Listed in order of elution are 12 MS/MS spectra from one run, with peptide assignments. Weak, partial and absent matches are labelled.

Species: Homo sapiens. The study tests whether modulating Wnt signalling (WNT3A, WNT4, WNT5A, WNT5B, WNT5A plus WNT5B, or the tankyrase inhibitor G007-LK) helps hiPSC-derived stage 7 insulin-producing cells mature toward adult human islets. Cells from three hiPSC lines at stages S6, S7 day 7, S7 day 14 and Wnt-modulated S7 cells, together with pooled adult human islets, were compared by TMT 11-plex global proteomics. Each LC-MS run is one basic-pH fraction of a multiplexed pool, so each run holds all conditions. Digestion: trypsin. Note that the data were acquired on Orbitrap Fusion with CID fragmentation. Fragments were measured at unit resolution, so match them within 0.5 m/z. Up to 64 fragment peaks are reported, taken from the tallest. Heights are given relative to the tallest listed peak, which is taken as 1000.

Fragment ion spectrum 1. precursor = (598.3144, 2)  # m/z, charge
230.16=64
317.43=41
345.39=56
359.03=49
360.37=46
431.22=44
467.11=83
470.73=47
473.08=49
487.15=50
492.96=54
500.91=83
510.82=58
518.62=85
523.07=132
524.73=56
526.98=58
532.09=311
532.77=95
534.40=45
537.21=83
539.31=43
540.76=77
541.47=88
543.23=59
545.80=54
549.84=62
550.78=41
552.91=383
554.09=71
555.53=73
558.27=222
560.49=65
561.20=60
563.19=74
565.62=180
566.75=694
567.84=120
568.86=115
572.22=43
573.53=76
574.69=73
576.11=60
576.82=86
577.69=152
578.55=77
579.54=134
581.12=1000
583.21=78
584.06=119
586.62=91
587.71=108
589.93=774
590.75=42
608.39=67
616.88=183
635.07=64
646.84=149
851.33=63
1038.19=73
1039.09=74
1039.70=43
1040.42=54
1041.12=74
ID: no peptide assigned

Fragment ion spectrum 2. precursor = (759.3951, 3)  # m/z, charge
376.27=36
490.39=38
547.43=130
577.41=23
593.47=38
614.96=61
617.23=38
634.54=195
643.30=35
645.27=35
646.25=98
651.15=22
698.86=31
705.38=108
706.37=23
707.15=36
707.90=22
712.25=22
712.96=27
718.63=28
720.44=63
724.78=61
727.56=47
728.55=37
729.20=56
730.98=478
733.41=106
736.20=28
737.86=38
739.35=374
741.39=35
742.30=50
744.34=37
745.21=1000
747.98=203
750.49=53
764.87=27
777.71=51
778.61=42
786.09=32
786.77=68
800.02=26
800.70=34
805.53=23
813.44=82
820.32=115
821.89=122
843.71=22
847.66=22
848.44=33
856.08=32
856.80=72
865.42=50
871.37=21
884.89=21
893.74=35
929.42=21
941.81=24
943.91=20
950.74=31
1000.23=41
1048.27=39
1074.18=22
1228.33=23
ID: unidentified

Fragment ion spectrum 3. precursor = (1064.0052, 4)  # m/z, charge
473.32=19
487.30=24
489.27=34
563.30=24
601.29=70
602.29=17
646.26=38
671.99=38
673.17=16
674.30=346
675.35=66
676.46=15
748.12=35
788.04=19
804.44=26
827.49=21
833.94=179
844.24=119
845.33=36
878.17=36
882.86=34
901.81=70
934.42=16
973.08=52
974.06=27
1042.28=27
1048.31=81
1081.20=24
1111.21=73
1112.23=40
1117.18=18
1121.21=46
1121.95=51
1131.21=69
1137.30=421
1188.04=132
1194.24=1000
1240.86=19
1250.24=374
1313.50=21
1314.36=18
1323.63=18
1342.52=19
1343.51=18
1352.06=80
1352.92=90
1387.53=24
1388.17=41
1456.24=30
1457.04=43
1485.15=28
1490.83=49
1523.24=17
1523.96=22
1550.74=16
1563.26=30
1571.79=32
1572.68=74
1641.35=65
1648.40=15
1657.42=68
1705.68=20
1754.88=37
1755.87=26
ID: none found

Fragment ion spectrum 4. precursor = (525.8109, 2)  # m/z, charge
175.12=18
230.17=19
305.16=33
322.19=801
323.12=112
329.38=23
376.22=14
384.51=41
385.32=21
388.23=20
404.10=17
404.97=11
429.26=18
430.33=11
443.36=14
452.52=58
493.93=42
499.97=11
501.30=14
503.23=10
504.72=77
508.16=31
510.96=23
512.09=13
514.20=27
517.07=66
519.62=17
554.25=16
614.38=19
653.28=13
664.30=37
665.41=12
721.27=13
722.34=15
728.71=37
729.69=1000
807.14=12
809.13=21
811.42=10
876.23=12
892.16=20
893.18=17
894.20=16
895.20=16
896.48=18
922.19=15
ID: (+229.16)-VTAIDFR
Confidence: 75%
Other candidates: other - 25%
Interpreted peaks: 322.19 is y2, 329.38 is b1, 305.16 is y2-NH3

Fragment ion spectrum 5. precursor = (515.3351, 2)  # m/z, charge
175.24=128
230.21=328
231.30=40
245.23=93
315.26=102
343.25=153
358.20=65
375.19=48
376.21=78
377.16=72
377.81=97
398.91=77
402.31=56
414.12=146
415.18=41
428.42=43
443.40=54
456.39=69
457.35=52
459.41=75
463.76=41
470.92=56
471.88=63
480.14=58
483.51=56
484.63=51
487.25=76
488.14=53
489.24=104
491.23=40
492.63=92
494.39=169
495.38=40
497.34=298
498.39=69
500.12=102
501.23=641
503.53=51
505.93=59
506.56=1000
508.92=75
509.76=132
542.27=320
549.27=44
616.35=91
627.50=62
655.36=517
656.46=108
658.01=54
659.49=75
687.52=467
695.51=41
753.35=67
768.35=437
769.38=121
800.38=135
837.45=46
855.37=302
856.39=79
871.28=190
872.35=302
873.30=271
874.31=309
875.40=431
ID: (+229.16)-LAQLLSR
Confidence: 85%
Other candidates: other - 15%
Molecular formula: C43[13C]4H85N12[15N]O12
Backbone bonds with an ion: 6 of 6
Order not fixed by the main ion series: none
Interpreted peaks: 175.24 is y1, 375.19 is y3, 616.35 is y5, 687.52 is y6, 343.25 is b1, 414.12 is b2, 542.27 is b3, 655.36 is b4, 768.35 is b5, 855.37 is b6, 358.20 is y3-NH3, 837.45 is b6-H2O, 315.26 is a1, 506.56 is precursor-H2O++, 415.18 is b2 isotope, 656.46 is b4 isotope, 769.38 is b5 isotope, 856.39 is b6 isotope

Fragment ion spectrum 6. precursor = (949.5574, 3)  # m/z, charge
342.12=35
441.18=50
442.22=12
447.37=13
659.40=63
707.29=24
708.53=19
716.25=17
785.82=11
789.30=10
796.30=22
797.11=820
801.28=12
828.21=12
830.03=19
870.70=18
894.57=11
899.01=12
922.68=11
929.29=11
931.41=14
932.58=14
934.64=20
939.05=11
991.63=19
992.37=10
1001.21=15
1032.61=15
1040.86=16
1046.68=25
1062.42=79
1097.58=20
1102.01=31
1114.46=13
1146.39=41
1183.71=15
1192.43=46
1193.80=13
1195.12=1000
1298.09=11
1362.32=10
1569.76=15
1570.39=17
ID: (+42.01)-SETVPPAPAASAAPEK(+229.16)PLAGK(+229.16)K(+229.16)
Confidence: 90%
Other candidates: none found
Molecular formula: C120[13C]12H219N28[15N]3O37
Backbone bonds with an ion: 5 of 21
Order not fixed by the main ion series: S1-V4, P8-A13, P14-K22
Interpreted peaks: 1062.42 is y15++, 1097.58 is y16++, 1146.39 is y17++, 1195.12 is y18++, 797.11 is y18+++, 1192.43 is b13, 342.12 is b3-H2O, 441.18 is b4-H2O, 707.29 is b7-NH3, 442.22 is b4-H2O isotope

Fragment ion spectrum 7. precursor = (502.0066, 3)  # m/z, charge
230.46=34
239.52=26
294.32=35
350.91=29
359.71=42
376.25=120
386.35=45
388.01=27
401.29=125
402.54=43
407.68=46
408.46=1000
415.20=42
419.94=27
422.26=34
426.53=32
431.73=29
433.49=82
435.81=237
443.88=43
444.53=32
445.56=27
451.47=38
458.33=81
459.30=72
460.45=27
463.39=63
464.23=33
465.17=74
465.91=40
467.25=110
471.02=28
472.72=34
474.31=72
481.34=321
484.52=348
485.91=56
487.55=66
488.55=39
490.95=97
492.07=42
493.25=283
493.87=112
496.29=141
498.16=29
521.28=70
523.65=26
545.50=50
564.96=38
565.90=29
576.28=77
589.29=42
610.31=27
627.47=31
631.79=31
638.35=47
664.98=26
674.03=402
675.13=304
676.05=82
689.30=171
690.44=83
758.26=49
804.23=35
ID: (+229.16)-K(+229.16)LDILSK(+229.16)
Confidence: 35%
Other candidates: (+229.16)-K(+229.16)LDLISK(+229.16) - 35%; other - 30%
The I/L forms fit the peaks equally well.
Interpreted peaks (best match): 376.25 is y1, 463.39 is y2, 576.28 is y3, 689.30 is y4, 408.46 is b3++, 496.29 is precursor-H2O+++, 690.44 is y4 isotope

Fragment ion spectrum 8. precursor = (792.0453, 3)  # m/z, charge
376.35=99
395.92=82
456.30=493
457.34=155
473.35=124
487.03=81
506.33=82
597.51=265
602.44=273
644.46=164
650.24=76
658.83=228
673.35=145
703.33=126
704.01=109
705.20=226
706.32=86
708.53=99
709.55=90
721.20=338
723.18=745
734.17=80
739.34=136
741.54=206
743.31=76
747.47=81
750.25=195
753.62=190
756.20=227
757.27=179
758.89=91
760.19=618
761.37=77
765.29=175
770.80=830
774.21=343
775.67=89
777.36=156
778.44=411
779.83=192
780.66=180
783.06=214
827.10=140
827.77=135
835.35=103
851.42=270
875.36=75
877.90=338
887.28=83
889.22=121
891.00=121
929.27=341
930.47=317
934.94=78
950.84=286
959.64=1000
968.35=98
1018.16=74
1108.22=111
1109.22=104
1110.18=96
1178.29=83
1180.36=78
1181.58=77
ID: unidentified

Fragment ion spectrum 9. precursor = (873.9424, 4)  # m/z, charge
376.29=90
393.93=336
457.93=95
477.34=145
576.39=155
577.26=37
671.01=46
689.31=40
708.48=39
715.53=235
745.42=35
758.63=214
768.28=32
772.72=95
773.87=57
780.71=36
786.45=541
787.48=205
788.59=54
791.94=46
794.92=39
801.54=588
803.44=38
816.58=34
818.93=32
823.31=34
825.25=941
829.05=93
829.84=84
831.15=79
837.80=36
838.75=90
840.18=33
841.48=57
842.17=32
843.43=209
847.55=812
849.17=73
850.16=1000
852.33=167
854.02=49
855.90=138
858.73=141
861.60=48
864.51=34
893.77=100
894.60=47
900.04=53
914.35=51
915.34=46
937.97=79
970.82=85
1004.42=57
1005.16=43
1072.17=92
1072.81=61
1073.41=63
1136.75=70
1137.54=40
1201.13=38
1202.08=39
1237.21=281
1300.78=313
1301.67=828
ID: not identified

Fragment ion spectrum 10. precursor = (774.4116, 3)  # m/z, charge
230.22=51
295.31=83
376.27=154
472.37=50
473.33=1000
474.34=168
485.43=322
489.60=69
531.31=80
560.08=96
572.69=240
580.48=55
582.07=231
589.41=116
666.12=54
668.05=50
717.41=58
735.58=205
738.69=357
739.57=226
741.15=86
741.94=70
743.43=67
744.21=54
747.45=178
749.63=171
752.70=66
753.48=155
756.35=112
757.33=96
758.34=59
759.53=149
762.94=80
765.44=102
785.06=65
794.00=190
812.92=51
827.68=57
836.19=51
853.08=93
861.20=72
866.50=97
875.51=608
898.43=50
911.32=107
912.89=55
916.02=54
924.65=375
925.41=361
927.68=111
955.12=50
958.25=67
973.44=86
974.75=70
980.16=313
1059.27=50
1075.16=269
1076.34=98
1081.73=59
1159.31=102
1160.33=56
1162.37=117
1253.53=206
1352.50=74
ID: not identified

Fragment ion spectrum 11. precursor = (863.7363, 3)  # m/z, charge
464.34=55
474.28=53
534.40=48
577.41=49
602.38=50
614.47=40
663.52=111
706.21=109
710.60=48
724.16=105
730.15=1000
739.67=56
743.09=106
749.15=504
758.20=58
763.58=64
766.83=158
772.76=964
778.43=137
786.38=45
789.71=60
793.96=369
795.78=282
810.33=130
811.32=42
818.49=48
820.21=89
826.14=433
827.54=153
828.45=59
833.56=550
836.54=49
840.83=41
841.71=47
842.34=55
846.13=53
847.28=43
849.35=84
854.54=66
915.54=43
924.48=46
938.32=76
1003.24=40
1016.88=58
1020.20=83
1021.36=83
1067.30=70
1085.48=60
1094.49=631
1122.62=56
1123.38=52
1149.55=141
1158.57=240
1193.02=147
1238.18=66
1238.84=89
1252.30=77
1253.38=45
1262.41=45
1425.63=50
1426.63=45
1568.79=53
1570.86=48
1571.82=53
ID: unassigned

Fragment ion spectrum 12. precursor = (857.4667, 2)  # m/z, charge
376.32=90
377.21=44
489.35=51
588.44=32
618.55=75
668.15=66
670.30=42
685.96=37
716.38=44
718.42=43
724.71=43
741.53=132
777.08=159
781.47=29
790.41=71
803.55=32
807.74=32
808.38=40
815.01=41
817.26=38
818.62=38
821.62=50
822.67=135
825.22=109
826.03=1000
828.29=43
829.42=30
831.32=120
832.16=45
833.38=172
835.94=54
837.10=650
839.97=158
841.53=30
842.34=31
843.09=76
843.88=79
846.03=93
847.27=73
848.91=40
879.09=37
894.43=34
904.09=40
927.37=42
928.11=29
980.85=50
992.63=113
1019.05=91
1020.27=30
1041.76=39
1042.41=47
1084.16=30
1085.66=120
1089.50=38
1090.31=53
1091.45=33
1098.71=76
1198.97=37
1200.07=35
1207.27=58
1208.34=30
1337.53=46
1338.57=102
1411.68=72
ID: none found